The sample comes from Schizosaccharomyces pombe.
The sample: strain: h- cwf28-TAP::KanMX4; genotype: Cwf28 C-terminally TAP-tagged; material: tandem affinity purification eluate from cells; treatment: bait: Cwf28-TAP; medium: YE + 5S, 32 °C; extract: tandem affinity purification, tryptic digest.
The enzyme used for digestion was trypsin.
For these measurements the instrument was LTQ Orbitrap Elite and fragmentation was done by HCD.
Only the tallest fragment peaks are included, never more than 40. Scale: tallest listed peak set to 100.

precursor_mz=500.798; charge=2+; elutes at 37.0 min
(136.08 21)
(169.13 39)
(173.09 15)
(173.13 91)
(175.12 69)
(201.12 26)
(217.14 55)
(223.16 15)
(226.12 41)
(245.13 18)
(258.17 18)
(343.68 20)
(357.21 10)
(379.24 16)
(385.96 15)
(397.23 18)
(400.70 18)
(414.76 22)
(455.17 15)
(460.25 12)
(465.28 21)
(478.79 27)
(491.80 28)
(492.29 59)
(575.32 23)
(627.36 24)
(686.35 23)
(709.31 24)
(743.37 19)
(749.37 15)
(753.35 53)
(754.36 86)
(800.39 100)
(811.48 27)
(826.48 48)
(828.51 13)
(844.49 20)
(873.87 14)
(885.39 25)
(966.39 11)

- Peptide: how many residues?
  A total of 9 residues.

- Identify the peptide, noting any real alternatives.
  - ATAIEALRR	99%

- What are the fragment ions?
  {"b2": 173.09, "y1": 175.12, "b3-18": 226.12, "y4(2+)": 258.17, "b4": 357.21, "y6(2+)": 379.24, "y7(2+)": 414.76, "y8(2+)": 465.28, "precursor-18(2+)": 491.80, "precursor-17(2+)": 492.29, "y5-17": 627.36, "y7-17": 811.48, "b8": 826.48, "y7": 828.51}
Probably mixed in: SLGGPEGEVR [z=2] - b2 201.12, y4 460.25, y6 686.35, y7 743.37, y8 800.39